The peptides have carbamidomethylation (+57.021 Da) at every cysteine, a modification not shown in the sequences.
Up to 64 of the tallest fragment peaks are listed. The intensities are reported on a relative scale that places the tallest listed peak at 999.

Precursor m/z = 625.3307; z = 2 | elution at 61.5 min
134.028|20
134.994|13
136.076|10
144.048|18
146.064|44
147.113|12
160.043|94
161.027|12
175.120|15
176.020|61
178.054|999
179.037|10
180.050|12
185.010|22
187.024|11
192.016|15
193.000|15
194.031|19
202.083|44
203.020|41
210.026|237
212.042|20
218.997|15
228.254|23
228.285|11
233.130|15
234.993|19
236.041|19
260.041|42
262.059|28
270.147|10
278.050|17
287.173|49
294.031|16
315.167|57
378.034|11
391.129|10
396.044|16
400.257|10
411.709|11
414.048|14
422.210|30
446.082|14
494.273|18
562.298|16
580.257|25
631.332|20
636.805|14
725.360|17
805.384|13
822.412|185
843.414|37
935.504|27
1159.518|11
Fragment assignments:
- imm. Y, 136.076
- y1, 175.120
- b3, 202.083
- a4, 287.173
- b4, 315.167
- y7^2, 411.709
- y5, 562.298
- y6, 725.360
- y7-NH3, 805.384
- y7, 822.412
- y8, 935.504
Proposed peptide: SGGLLPYTASQR
Confidence: 99%
Other contenders: none found
Precursor error: +0.5 ppm
Measured neutral mass: 1248.647 Da

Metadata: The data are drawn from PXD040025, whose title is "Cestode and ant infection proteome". Taxonomy: Temnothorax nylanderi. The peptides come from proteins digested with trypsin. Tandem mass spectra were obtained on Q Exactive HF by means of HCD fragmentation.